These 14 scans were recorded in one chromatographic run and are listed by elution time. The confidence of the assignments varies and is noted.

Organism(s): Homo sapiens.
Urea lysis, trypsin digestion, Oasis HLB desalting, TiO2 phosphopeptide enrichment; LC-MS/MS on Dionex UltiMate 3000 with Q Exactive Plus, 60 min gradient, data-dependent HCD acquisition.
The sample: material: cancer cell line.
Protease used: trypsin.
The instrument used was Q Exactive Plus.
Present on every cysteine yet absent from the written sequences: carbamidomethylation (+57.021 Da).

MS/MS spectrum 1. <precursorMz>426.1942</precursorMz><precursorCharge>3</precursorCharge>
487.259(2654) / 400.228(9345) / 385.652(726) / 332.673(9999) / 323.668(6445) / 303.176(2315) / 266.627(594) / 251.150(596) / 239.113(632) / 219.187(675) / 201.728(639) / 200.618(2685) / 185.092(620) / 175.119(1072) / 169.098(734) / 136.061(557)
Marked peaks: 175.12 = y1, 303.18 = y3, 400.23 = y4, 200.62 = y4(2+), 487.26 = y5, 239.11 = b2, 169.10 = int PA, 185.09 = int PS
Peptide candidates:
* HTTSVS(ph)PSPAGR [0.65]
* HTTS(ph)VSPSPAGR [0.15]
* HTT(ph)SVSPSPAGR [0.05]
These differ only in where the modification sits.
From protein: Dedicator of cytokinesis protein 4 (DOCK4, Q8N1I0)
Protein positions: 1803-1814
Neutral mass: 1275.561 Da

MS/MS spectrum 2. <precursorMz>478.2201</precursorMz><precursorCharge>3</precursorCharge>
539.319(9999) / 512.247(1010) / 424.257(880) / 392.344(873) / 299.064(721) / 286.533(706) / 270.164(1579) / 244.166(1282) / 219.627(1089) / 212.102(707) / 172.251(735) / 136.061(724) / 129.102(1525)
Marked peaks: 244.17 = y2, 539.32 = y5, 270.16 = y5(2+), 129.10 = y1-18, 424.26 = y4-18, 212.10 = int PN
Peptide candidates:
* KGNS(ph)PNSEPPTPK [0.50]
* KGNSPNS(ph)EPPTPK [0.10]
These differ only in where the modification sits.
Neutral mass: 1431.638 Da

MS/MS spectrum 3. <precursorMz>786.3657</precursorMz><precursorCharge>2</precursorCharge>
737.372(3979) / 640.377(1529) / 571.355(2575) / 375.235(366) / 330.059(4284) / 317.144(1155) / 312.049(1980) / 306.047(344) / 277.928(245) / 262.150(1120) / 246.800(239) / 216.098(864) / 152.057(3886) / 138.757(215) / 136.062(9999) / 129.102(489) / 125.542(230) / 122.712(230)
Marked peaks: 262.15 = y2, 375.24 = y3, 571.36 = y5, 216.10 = b2, 317.14 = b3, 640.38 = y6-98, 737.37 = p-98(2+)
Peptide candidates:
* TNTMNGSKS(ph)PVISR [0.90]
Modified residues: phosphorylation on S9
Formula: C60H107N20O25PS
Share of listed intensity explained: 34%
From protein: Protein enabled homolog (ENAH, Q8N8S7)
Protein positions: 500-513
Neutral mass: 1570.717 Da

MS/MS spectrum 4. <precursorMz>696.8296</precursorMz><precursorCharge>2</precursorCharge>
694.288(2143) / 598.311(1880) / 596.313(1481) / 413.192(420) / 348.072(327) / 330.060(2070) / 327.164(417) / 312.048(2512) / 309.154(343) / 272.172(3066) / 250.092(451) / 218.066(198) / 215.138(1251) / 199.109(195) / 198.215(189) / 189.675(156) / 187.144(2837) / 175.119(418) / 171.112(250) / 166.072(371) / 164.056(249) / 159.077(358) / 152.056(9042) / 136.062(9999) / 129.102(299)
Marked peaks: 175.12 = y1, 272.17 = y2, 694.29 = y6, 215.14 = b2, 596.31 = y6-98, 187.14 = a2, 309.15 = int PTQ-18, 327.16 = int PTQ
Peptide candidates:
* TLGTPTQPGST(ph)PR [0.70]
* TLGTPTQPGS(ph)TPR [0.20]
These differ only in where the modification sits.
From protein: Nucleoporin NUP35 (NUP35, Q8NFH5)
Protein positions: 270-282
Neutral mass: 1391.645 Da

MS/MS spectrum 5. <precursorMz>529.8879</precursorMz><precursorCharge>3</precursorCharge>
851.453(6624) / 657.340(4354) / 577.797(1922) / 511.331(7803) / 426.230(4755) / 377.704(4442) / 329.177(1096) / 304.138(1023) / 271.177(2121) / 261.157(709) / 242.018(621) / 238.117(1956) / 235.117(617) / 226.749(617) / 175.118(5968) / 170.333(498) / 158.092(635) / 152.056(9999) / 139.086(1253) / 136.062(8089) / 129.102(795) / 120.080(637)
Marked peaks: 175.12 = y1, 657.34 = y5, 329.18 = y5(2+), 377.70 = y6(2+), 851.45 = y7, 426.23 = y7(2+), 158.09 = y1-17, 577.80 = y10-98(2+), 238.12 = b3-98, 235.12 = int PH, 120.08 = immonium F
Peptide candidates:
* S(ph)PAS(ph)PHPPPFTHR [0.90]
Modified residues: phosphorylation on S1 and phosphorylation on S4
Formula: C65H96N20O23P2
Share of listed intensity explained: 50%
From protein: Cytoplasmic polyadenylation element-binding protein 4 (CPEB4, Q17RY0)
Protein positions: 252-264
Neutral mass: 1586.642 Da

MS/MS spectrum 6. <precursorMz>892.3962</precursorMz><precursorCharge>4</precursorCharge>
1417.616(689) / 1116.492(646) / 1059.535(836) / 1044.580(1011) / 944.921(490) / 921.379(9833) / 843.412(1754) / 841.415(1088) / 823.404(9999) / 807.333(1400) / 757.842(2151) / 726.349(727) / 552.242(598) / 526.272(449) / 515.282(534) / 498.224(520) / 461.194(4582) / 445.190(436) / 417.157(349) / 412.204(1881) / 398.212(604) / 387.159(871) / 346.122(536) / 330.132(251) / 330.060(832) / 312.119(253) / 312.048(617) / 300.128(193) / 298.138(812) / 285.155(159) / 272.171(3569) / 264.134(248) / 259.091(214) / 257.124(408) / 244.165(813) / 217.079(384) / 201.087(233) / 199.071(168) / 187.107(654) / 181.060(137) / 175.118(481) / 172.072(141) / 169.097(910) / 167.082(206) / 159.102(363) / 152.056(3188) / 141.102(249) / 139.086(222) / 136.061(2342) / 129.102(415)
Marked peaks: 175.12 = y1, 272.17 = y2, 921.38 = y8, 461.19 = y8(2+), 187.11 = b2, 445.19 = b4, 398.21 = y4-98, 526.27 = y5-98, 726.35 = y7-98, 823.40 = y8-98, 412.20 = y8-98(2+), 169.10 = b2-18, 298.14 = b3-18, 172.07 = int NG, 199.07 = int SE-18, 201.09 = int EA, 217.08 = int SE, 257.12 = int QQ, 259.09 = int EE, 285.16 = int NGL, 300.13 = int QNG, 346.12 = int SEE, 387.16 = int SQNG, 417.16 = int SEEA
Peptide candidates:
* VSEEAESQQQWDTSKGEQVSQNGLPAEQGS(ph)PR [0.90]
Modified residues: phosphorylation on S30
Formula: C143H225N44O61P
Share of listed intensity explained: 64%
From protein: Spectrin beta chain, non-erythrocytic 1 (SPTBN1, Q01082)
Protein positions: 2109-2140
Neutral mass: 3565.556 Da

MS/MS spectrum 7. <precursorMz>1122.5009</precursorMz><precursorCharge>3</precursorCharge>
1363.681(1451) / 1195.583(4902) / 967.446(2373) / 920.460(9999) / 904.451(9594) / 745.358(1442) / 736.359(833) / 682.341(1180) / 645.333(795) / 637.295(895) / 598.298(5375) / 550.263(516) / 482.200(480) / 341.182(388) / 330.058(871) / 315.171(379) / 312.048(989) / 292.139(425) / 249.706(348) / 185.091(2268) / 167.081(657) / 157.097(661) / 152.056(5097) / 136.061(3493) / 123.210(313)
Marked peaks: 550.26 = y5, 637.30 = y6, 736.36 = y7, 904.45 = y9, 1195.58 = y12, 598.30 = y12(2+), 1363.68 = y14, 682.34 = y14(2+), 185.09 = b2, 745.36 = y16-98(2+), 920.46 = y20-98(2+), 167.08 = b2-18, 157.10 = a2, 292.14 = int PGH
Peptide candidates:
* (ac)-AAPSPSGGGGSGGGSGSGTPGPVGS(ph)PAPGHPAVSSMQGK [0.60]
Neutral mass: 3364.481 Da

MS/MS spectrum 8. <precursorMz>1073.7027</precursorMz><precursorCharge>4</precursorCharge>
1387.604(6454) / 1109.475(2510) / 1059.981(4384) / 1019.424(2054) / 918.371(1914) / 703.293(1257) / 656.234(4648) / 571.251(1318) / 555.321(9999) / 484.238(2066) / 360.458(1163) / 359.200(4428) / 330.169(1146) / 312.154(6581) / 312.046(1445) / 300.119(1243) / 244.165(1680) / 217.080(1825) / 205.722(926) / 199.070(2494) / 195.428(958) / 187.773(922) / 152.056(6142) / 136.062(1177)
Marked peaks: 244.17 = y2, 1109.48 = y19(2+), 217.08 = b2, 330.17 = b3, 199.07 = b2-18, 312.15 = b3-18, 484.24 = b5-18, 918.37 = b9-18, 300.12 = int DPS, 656.23 = int PGPCED
Peptide candidates:
* ESLATSEMSAFHQPGPCEDPSCLTHGDYYDNLSLAS(ph)PK [0.25]
* ESLATSEMSAFHQPGPCEDPSCLTHGDYY(ph)DNLSLASPK [0.15]
* ESLATSEMSAFHQPGPCEDPSCLTHGDY(ph)YDNLSLASPK [0.10]
* ESLATSEMSAFHQPGPCEDPSCLTHGDYYDNLS(ph)LASPK [0.05]
These differ only in where the modification sits.
Neutral mass: 4290.782 Da

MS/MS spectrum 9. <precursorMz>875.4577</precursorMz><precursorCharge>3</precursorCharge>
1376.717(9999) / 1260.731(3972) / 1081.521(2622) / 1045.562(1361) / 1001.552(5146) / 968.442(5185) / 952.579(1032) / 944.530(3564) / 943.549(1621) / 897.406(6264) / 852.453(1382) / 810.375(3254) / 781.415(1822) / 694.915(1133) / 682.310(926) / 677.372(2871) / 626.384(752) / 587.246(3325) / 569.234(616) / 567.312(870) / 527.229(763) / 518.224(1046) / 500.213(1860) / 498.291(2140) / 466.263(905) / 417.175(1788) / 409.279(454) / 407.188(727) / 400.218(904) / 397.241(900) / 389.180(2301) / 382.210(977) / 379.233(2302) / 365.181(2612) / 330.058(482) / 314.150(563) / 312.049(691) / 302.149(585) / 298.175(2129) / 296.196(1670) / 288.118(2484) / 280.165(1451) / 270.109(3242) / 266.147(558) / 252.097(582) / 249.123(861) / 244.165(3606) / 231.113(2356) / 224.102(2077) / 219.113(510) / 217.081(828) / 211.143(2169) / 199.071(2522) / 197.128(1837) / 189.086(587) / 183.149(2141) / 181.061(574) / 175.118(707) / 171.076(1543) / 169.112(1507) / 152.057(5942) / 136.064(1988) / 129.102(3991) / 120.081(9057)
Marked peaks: 244.17 = y2, 682.31 = y6, 810.38 = y8, 897.41 = y9, 968.44 = y10, 1081.52 = y11, 1376.72 = y14, 1001.55 = y20(2+), 217.08 = b2, 288.12 = b3, 129.10 = y1-18, 400.22 = y4-98, 199.07 = b2-18, 270.11 = b3-18, 417.18 = b4-18, 518.22 = b5-18, 189.09 = a2, 183.15 = int PI-28, 197.13 = int PV, 211.14 = int PI, 219.11 = int AF, 231.11 = int FT-18, 249.12 = int FT, 280.17 = int SPI-18, 296.20 = int PVV, 298.18 = int SPI, 397.24 = int PISV, 409.28 = int PVVL, 498.29 = int PISVT, 626.38 = int PISVTK, 120.08 = immonium F
Peptide candidates:
* ESAFTSPISVTKPVVLASGAALSS(ph)PK [0.65]
* ESAFTSPISVTKPVVLASGAALS(ph)SPK [0.25]
These differ only in where the modification sits.
From protein: Vasculin-like protein 1 (GPBP1L1, Q9HC44)
Protein positions: 269-294
Neutral mass: 2623.351 Da

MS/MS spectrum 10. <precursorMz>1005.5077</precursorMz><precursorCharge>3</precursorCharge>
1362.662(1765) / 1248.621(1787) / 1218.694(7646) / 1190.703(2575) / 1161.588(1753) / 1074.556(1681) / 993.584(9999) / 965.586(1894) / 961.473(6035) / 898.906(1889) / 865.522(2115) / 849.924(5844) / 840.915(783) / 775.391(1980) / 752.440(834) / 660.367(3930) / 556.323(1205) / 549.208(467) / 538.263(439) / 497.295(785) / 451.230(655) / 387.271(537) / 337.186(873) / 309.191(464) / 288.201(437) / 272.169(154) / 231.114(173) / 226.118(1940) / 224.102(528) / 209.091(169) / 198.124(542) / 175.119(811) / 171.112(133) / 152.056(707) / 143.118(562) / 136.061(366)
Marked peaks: 175.12 = y1, 288.20 = y2, 387.27 = y3, 660.37 = y6, 775.39 = y7, 961.47 = y8, 1074.56 = y9, 1161.59 = y10, 1248.62 = y11, 1362.66 = y12, 898.91 = y16(2+), 171.11 = b2, 556.32 = b5, 752.44 = b7, 865.52 = b8, 993.58 = b9, 497.30 = b9(2+), 1218.69 = b11, 849.92 = y16-98(2+), 143.12 = a2, 965.59 = a9, 1190.70 = a11, 198.12 = int QP-28, 226.12 = int QP, 451.23 = int QPQP, 549.21 = int PGS(ph)LN
Peptide candidates:
* AVQTRPVLQPQPGS(ph)LNSSIWDGSEVLR [0.99]
Modified residues: phosphorylation on S14
Formula: C128H209N38O44P
Share of listed intensity explained: 93%
From protein: Protein PAT1 homolog 1 (PATL1, Q86TB9)
Protein positions: 107-133
Neutral mass: 3013.501 Da

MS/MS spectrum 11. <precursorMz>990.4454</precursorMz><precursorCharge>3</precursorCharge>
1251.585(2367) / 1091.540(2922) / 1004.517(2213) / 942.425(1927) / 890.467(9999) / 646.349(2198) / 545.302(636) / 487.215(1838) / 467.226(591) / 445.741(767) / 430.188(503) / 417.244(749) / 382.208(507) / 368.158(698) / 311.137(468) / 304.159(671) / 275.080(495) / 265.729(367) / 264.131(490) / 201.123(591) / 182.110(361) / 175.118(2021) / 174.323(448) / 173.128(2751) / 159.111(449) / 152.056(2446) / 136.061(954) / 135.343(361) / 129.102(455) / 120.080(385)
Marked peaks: 175.12 = y1, 304.16 = y2, 417.24 = y3, 545.30 = y4, 646.35 = y5, 890.47 = y7, 445.74 = y7(2+), 1004.52 = y8, 1091.54 = y9, 1251.59 = y10, 201.12 = b2, 942.43 = b8, 173.13 = a2, 275.08 = int NC, 382.21 = int PGLN, 120.08 = immonium F
Peptide candidates:
* SLTTECHLLDS(ph)PGLNCSNPFTQLER [0.85]
Modified residues: phosphorylation on S11
Formula: C121H194N35O46PS2
Share of listed intensity explained: 75%
From protein: Disks large-associated protein 5 (DLGAP5, Q15398)
Protein positions: 796-820
Neutral mass: 2968.314 Da

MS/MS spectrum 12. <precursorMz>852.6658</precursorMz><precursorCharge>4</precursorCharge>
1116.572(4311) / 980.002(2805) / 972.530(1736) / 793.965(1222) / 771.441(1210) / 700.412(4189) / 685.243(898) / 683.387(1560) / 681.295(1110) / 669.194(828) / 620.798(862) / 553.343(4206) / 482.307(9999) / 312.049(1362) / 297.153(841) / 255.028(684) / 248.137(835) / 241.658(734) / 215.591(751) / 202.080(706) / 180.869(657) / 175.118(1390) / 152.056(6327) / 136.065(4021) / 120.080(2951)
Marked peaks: 175.12 = y1, 482.31 = y4, 241.66 = y4(2+), 553.34 = y5, 700.41 = y6, 771.44 = y7, 972.53 = y10, 1116.57 = y12, 681.30 = b13(2+), 683.39 = y6-17, 202.08 = int GSG, 120.08 = immonium F
Peptide candidates:
* GPS(ph)PRPPATAYDAPASAFGSSLLGSGGSAFAPPLR [0.40]
* GPSPRPPATAY(ph)DAPASAFGSSLLGSGGSAFAPPLR [0.05]
* GPSPRPPAT(ph)AYDAPASAFGSSLLGSGGSAFAPPLR [0.05]
These differ only in where the modification sits.
Neutral mass: 3406.634 Da

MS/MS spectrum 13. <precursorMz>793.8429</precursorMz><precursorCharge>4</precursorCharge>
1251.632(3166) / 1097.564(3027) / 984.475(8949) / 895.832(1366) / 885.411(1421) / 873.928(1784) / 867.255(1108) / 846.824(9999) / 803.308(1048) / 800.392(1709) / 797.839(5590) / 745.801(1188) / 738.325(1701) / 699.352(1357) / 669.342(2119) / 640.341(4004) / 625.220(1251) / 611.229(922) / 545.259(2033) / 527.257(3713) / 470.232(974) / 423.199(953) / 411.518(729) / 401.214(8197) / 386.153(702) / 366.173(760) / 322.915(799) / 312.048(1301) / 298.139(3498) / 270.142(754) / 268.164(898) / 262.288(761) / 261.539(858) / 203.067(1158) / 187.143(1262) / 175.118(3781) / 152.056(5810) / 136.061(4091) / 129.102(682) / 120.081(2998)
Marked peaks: 175.12 = y1, 401.21 = y3, 738.33 = y6, 895.83 = y15(2+), 203.07 = b2, 885.41 = b8, 984.48 = b9, 1097.56 = b10, 470.23 = y4-98, 527.26 = y5-98, 640.34 = y6-98, 745.80 = y13-98(2+), 803.31 = y14-98(2+), 846.82 = y15-98(2+), 298.14 = b3-18, 1251.63 = b12-18, 423.20 = int LDGH, 120.08 = immonium F
Peptide candidates:
* DSLLDGHFVLATLSDTDSHS(ph)QDLGS(ph)PER [0.45]
* DSLLDGHFVLATLSDTDS(ph)HSQDLGS(ph)PER [0.30]
* DSLLDGHFVLATLSDT(ph)DSHSQDLGS(ph)PER [0.15]
These differ only in where the modification sits.
From protein: Cell cycle checkpoint control protein RAD9A (RAD9A, Q99638)
Protein positions: 253-280
Neutral mass: 3171.342 Da

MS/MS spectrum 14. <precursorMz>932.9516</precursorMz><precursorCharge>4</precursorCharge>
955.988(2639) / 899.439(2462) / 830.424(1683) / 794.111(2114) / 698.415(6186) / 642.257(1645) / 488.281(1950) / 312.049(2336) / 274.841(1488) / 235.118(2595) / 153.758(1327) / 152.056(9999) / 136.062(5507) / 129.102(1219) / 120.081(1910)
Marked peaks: -
Peptide candidates: unknown
Neutral mass: 3727.777 Da